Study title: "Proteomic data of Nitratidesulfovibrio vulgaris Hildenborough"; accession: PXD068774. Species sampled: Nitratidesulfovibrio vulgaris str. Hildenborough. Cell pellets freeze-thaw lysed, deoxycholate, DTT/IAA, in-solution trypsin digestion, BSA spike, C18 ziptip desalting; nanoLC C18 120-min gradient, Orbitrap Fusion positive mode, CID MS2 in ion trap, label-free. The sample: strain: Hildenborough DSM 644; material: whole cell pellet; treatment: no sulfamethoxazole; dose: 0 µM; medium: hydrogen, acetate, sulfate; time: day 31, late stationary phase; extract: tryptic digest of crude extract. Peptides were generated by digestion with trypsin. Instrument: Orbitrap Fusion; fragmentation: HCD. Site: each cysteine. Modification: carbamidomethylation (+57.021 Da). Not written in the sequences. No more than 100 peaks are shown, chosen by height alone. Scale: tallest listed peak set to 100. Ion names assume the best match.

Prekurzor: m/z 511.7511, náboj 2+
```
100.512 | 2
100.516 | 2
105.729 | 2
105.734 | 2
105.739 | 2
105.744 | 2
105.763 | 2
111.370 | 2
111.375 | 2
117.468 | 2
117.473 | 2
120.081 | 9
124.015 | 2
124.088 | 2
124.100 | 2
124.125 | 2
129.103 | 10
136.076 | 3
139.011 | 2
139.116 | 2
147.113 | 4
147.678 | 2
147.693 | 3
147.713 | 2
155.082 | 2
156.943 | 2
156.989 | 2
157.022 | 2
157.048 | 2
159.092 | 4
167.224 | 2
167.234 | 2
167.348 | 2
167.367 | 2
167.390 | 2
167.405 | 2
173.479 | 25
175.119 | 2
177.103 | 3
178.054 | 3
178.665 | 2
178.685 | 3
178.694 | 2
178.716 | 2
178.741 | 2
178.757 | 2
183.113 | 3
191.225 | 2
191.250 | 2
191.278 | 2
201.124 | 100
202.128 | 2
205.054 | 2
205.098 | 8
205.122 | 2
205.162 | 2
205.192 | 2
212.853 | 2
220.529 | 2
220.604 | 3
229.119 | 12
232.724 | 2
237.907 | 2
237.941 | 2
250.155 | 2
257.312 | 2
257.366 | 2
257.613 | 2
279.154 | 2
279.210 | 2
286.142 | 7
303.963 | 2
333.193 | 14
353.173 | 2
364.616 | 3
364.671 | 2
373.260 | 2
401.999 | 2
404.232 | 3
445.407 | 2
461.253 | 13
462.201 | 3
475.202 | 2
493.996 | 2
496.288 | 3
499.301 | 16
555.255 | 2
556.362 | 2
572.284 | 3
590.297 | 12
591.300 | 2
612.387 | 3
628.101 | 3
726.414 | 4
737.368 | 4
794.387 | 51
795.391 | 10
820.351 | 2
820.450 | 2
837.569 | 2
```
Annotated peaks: 147.113 y1 +K; 333.193 y2 +W; 404.232 y3 +A; 461.253 y4 +G; 590.297 y5 +E; 737.368 y6 +F; 794.387 y7 +G; 229.119 b2 +DL; 286.142 b3 +G; 129.103 y1-H2O; 572.284 y5-H2O; 201.124 a2; 177.103 GF-CO internal; 205.098 GF internal; 120.081 immonium F; 159.092 immonium W; 202.128 a2+i; 591.300 y5+i; 795.391 y7+i
Putative peptide: DLGFEGAWK (0.99)
Calculated monoisotopic mass: 1021.4869 Da
Mass error: +0.7 ppm
Share of listed intensity explained: 56%
Cleavages seen: 7 of 8
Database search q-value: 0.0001
Precursor neutral mass: 1021.488 Da